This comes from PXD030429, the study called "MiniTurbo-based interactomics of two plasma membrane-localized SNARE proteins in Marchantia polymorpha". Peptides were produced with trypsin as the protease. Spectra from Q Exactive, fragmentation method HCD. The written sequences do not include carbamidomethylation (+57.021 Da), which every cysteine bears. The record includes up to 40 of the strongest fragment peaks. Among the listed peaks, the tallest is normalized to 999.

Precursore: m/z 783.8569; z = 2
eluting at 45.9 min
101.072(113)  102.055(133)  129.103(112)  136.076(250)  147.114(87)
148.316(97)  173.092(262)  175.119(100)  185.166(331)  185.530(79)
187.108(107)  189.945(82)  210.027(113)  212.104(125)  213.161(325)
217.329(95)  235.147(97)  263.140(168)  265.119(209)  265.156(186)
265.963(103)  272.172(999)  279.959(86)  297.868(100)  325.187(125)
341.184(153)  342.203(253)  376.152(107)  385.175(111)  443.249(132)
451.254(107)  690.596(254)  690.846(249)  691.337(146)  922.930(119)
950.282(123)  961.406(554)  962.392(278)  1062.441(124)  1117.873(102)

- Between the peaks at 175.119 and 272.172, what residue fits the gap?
  Gap: 97.053 | Match: proline (P) | Residue mass: 97.053

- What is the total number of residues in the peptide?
  It contains 13 residues.

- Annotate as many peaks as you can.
  imm(E) at 102.055 | imm(Y) at 136.076 | y(1) at 175.119 | a(2) at 185.166 | b(2) at 213.161 | internal YT at 265.119 | y(2) at 272.172 | b(3) at 342.203 | y(8) at 961.406

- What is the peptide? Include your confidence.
  LVEYTPETSCDPR
How sure: 0.99
Alternative assignments: none found

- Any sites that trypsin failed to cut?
  None present.

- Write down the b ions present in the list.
  b2 and b3.